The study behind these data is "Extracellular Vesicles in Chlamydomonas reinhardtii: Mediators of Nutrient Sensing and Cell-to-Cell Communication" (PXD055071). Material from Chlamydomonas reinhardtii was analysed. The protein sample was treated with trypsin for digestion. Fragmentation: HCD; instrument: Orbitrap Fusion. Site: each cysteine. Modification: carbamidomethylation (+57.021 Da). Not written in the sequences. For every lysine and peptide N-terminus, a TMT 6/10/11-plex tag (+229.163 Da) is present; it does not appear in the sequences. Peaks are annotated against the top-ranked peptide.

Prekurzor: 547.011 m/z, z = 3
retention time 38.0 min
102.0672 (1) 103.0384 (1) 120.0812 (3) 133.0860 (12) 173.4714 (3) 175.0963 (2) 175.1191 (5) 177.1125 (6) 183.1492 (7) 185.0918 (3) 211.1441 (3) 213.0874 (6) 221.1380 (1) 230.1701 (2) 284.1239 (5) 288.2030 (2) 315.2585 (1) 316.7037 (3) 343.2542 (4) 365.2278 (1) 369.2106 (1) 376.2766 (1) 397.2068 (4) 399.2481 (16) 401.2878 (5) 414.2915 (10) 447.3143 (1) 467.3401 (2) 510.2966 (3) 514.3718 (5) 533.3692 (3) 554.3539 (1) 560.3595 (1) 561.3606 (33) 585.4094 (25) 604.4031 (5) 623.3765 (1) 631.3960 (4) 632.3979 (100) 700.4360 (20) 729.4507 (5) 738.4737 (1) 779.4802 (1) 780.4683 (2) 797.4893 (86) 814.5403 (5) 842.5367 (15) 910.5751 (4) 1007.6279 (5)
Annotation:
175.1191 y1 +R
288.2030 y2 +I
401.2878 y3 +L
514.3718 y4 +L
585.4094 y5 +A
700.4360 y6 +D
797.4893 y7 +P
399.2481 y7^2
910.5751 y8 +L
1007.6279 y9 +P
343.2542 b1 +L
414.2915 b2 +A
561.3606 b3 +F
632.3979 b4 +A
729.4507 b5 +P
842.5367 b6 +L
779.4802 y7-H2O
780.4683 y7-NH3
315.2585 a1
533.3692 a3
604.4031 a4
814.5403 a6
183.1492 internal PL-CO
185.0918 internal PD-CO
211.1441 internal PL
213.0874 internal PD
284.1239 internal PDA
397.2068 internal LPDA
510.2966 internal PDALL
623.3765 internal PDALLI
120.0812 Imm-F
230.1701 intact tag
Best hit: LAFAPLPDALLIR
Estimated confidence: secure, 99%
Competing matches: -
Modified residues: only the fixed ones
Molecular formula: C76[13C]4H132N17[15N]O18
Matched intensity: 90%
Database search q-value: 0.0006
Observed mass: 1638.011 Da